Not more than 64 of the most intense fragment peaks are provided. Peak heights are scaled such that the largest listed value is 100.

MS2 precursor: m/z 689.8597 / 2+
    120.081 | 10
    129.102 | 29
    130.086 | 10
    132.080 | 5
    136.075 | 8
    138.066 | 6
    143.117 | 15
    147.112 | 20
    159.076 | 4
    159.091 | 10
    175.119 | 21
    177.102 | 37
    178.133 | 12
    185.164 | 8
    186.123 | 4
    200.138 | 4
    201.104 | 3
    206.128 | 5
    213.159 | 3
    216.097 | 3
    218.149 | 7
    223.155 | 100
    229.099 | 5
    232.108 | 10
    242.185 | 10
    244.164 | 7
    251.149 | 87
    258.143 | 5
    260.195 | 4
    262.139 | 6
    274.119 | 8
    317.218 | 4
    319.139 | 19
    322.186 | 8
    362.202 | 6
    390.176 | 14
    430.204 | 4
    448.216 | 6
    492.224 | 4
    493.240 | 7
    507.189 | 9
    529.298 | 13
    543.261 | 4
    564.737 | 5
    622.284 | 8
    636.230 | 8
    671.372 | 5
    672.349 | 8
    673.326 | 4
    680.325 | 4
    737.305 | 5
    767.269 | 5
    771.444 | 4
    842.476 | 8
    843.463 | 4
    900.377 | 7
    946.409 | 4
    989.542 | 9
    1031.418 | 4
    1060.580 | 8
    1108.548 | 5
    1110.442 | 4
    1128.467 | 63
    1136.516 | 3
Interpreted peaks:
y1: 147.112
y2: 218.149
y3: 317.218
y5: 529.298
y7: 771.444
y8: 842.476
y9: 989.542
y10: 1060.580
b2: 319.139
b3: 390.176
y1-H2O: 129.102
y1-NH3: 130.086
y2-H2O: 200.138
a1: 177.102
Imm-F: 120.081
Possible sequences: {"(cam)-FNAFANKPDVAK": "70%"}

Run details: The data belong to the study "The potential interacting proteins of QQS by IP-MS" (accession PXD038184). Material from Arabidopsis thaliana was analysed. Recorded for this sample: material: anthers; time: flower stage 12-15; extract: immunoprecipitate. The proteins were cleaved with trypsin. Instrument: LTQ (fragmentation by HCD).